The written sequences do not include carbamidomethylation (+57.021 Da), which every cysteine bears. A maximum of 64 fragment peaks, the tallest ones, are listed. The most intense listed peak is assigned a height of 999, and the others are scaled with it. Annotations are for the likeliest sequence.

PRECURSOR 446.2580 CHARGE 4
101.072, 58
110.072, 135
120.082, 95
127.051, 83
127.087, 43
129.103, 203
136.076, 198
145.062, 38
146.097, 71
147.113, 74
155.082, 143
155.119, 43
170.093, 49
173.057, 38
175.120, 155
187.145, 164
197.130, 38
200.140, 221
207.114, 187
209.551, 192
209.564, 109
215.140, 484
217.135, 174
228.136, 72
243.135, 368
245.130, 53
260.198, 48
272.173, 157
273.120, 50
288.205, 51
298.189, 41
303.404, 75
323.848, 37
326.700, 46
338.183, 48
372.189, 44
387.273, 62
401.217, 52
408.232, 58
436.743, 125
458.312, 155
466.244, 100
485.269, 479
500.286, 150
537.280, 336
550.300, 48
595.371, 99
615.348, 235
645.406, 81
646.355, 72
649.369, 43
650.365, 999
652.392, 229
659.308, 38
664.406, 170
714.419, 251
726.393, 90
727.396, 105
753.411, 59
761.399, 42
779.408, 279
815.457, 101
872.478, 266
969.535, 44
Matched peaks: y1 +R at 175.120, y2 +L at 288.205, y3 +V at 387.273, y4 +A at 458.312, y5 +H at 595.371, y5(2+) at 298.189, y6 +G at 652.392, y6(2+) at 326.700, y7 +Y at 815.457, y7(2+) at 408.232, y8 +G at 872.478, y8(2+) at 436.743, y9 +P at 969.535, y9(2+) at 485.269, y9(3+) at 323.848, b2 +TL at 215.140, b6 at 615.348, b7 +V at 714.419, b2-H2O at 197.130, a2 at 187.145, internal-SGQ at 273.120, internal-SGQV at 372.189, internal-KSGQ at 401.217, Imm-Q at 101.072, Imm-H at 110.072, Imm-Y at 136.076
Possible sequences:
* TLKSGQVVPGYGHAVLR, very strong
Mass error: +4.5 ppm
Backbone bonds with an ion: 12 of 16
Residues whose order the peaks leave open: T1-L2, K3-Q6

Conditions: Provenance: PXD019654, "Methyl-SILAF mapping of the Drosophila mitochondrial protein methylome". The sample material stems from Drosophila melanogaster. Proteins were subjected to digestion with trypsin. Note that fragmentation was by HCD.